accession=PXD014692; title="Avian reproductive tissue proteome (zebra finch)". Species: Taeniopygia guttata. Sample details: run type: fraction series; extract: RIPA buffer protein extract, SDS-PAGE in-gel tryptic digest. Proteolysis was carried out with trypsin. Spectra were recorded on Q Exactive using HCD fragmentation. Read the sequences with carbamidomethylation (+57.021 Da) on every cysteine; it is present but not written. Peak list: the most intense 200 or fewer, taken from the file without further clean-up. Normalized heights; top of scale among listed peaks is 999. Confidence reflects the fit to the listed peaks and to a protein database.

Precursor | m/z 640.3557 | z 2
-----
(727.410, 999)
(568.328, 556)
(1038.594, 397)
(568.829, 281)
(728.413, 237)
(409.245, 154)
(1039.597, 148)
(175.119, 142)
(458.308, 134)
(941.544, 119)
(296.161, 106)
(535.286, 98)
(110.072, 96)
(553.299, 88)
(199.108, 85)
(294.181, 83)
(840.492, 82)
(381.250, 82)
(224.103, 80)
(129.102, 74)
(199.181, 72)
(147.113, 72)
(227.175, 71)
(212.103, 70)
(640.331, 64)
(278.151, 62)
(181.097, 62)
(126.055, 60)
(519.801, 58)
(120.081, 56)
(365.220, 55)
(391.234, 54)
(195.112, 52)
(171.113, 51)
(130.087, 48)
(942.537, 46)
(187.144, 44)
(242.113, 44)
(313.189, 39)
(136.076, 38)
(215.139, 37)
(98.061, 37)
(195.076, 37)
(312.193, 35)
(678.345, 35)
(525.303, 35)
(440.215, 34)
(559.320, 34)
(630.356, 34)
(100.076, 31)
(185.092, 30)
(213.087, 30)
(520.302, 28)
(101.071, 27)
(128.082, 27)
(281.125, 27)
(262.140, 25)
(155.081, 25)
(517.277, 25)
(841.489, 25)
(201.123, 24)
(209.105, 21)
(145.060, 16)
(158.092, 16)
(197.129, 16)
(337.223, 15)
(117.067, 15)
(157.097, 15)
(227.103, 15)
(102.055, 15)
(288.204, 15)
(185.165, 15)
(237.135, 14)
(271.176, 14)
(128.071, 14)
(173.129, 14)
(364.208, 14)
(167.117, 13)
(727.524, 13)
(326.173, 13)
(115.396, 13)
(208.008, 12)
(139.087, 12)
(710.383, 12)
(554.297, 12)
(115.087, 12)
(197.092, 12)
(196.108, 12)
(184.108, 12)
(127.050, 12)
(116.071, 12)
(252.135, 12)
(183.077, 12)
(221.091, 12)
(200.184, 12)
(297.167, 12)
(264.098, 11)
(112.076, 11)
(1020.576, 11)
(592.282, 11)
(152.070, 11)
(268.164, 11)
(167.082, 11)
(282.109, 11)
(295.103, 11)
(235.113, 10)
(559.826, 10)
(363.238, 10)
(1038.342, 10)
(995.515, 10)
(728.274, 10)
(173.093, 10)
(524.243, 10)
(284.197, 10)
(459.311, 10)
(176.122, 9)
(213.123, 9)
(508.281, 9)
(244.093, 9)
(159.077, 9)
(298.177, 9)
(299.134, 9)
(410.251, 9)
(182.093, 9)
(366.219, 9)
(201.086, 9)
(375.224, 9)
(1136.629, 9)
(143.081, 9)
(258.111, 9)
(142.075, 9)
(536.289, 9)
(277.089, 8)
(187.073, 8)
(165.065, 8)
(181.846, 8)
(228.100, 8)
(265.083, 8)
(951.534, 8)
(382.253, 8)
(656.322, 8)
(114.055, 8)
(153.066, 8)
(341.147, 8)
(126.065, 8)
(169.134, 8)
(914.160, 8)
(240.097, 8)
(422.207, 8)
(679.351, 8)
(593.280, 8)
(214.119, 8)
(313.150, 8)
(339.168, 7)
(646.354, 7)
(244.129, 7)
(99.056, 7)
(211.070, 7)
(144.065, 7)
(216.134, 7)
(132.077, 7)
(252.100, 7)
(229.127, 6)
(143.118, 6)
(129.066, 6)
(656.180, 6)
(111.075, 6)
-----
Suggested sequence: GSPPTIPGDAVLR
Chance of being right: 0.99
Alternative assignments: none in contention
Modifications: none
Formula: C56H94N16O18
Calculated monoisotopic mass: 1278.6932 Da
Bond coverage: 9 of 12
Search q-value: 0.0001
From protein: peptidylprolyl isomerase (FKBP11, A0A674GQD8)
Residues: 171-183
Observed mass: 1278.697 Da
Identified fragments: 175.119 (y1), 288.204 (y2), 458.308 (y4), 630.356 (y6), 727.410 (y7), 364.208 (y7^2+), 840.492 (y8), 941.544 (y9), 1038.594 (y10), 519.801 (y10^2+), 568.328 (y11^2+), 145.060 (b2), 242.113 (b3), 339.168 (b4), 440.215 (b5), 553.299 (b6), 158.092 (y1-NH3), 271.176 (y2-NH3), 710.383 (y7-NH3), 1020.576 (y10-H2O), 559.320 (y11-H2O^2+), 127.050 (b2-H2O), 224.103 (b3-H2O), 422.207 (b5-H2O), 535.286 (b6-H2O), 117.067 (a2), 214.119 (a3), 525.303 (a6), 143.118 (internal AV-CO), 155.081 (internal PG), 157.097 (internal SP-CO), 159.077 (internal DA-CO), 167.082 (internal SP-H2O), 167.117 (internal PP-CO), 171.113 (internal AV), 181.097 (internal PT-H2O), 185.092 (internal SP), 187.073 (internal DA), 187.144 (internal TI-CO), 195.112 (internal PP), 197.129 (internal TI-H2O), 199.108 (internal PT), 215.139 (internal TI), 244.093 (internal GDA), 268.164 (internal IPG), 278.151 (internal PPT-H2O), 284.197 (internal AVL), 294.181 (internal PTI-H2O), 296.161 (internal PPT), 312.193 (internal PTI), 341.147 (internal PGDA), 409.245 (internal PPTI), 176.122 (y1 isotope), 297.167 (internal PPT isotope), 410.251 (internal PPTI isotope), 459.311 (y4 isotope), 520.302 (y10^2+ isotope), 536.289 (b6-H2O isotope), 554.297 (b6 isotope), 559.826 (y11-H2O^2+ isotope), 568.829 (y11^2+ isotope), 728.413 (y7 isotope), 841.489 (y8 isotope), 1039.597 (y10 isotope)